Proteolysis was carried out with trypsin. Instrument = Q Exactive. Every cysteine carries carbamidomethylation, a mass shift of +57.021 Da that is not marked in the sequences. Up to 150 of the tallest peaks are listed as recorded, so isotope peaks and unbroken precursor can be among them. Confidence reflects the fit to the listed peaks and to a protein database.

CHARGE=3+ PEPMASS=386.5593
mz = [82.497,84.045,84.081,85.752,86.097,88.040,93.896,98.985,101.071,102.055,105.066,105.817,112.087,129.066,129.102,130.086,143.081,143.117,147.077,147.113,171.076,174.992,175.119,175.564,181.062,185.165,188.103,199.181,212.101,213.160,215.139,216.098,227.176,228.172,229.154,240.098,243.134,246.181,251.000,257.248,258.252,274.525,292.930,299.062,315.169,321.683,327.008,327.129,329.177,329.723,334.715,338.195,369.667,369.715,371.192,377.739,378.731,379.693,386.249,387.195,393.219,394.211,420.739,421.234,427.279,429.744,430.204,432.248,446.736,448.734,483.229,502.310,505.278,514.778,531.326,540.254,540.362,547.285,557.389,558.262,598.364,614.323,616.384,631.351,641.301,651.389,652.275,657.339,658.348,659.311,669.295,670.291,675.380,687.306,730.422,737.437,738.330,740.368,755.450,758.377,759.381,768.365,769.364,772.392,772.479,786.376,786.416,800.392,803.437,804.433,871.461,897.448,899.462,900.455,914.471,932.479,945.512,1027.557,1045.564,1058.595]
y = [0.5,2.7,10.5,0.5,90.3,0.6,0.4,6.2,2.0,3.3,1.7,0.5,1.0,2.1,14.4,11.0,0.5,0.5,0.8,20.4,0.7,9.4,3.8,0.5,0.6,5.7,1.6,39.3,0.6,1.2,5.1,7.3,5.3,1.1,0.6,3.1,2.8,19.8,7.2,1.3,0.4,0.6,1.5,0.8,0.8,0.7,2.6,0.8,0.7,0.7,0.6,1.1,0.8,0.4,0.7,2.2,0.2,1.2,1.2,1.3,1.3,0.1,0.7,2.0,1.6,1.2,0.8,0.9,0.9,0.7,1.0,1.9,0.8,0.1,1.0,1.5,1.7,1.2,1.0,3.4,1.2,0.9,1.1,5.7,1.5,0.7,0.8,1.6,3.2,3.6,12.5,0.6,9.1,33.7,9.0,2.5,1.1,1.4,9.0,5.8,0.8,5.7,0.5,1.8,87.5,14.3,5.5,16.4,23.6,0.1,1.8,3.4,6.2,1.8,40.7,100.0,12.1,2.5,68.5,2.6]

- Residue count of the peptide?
  Its length is 10 residues.

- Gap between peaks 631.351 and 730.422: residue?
  The spacing of 99.071 matches valine (V), whose residue mass is 99.068.

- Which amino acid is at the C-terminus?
  Lysine (K)

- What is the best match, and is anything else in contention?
  VISQVEAQRK, probability 99%

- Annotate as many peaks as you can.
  [(147.113, "y1"), (502.310, "y4"), (631.351, "y5"), (730.422, "y6"), (429.744, "y7++"), (945.512, "y8"), (1058.595, "y9"), (213.160, "b2"), (129.102, "y1-H2O"), (130.086, "y1-NH3"), (614.323, "y5-NH3"), (420.739, "y7-H2O++"), (421.234, "y7-NH3++"), (185.165, "a2"), (315.169, "int(SQV)"), (84.045, "imm. E-H2O"), (84.081, "imm. K-NH3"), (86.097, "imm. L/I"), (101.071, "imm. Q"), (102.055, "imm. E"), (112.087, "imm. R-NH3")]

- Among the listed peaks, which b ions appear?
  b2.